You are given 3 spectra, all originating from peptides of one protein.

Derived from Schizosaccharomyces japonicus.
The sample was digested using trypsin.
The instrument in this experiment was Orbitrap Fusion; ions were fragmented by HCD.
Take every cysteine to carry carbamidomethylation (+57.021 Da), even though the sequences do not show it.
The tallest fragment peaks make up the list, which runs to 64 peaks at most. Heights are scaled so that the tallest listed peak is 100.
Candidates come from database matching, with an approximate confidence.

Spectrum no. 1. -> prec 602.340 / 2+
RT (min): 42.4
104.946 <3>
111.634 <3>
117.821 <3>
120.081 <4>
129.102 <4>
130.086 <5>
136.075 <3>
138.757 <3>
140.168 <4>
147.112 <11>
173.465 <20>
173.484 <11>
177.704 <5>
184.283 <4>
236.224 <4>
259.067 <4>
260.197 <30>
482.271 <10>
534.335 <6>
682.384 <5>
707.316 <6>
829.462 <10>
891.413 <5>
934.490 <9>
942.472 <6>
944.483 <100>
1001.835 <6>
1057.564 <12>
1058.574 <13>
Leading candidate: IRPDSIFDIK (0.99)
Fragment ions: 120.081 Imm-F; 129.102 y1-H2O; 130.086 y1-NH3; 147.112 y1; 260.197 y2; 482.271 b4; 682.384 b6; 829.462 b7; 934.490 y8; 944.483 b8; 1057.564 b9; 1058.574 b9 isotope

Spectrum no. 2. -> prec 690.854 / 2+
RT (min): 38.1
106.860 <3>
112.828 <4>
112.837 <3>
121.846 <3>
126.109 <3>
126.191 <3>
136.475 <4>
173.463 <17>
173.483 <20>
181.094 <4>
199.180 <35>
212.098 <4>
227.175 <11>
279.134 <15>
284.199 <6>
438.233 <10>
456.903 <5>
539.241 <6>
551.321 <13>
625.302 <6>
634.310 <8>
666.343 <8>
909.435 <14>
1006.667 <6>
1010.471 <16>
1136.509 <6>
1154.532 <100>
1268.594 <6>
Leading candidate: ILGSTNEDLSGFK (0.99)
Fragment ions: 199.180 a2; 227.175 b2; 284.199 b3; 438.233 y4; 551.321 y5; 625.302 y12-H2O^2+; 634.310 y12^2+; 666.343 y6; 909.435 y8; 1010.471 y9; 1136.509 y11-H2O; 1154.532 y11

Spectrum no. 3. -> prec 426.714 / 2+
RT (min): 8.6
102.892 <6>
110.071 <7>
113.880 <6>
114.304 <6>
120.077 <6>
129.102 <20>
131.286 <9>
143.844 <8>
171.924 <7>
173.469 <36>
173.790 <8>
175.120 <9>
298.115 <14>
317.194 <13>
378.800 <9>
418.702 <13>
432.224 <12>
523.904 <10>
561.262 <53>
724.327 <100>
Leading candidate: KYEDAAR (0.99)
Fragment ions: 175.120 y1; 317.194 y3; 432.224 y4; 561.262 y5; 724.327 y6

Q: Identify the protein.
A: Aspartate-semialdehyde dehydrogenase (hom2, B6JV33).

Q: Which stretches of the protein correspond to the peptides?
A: KYEDAAR (44-50), ILGSTNEDLSGFK (216-228), IRPDSIFDIK (319-328).

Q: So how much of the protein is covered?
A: 8% of the protein: 30 of 357 residues.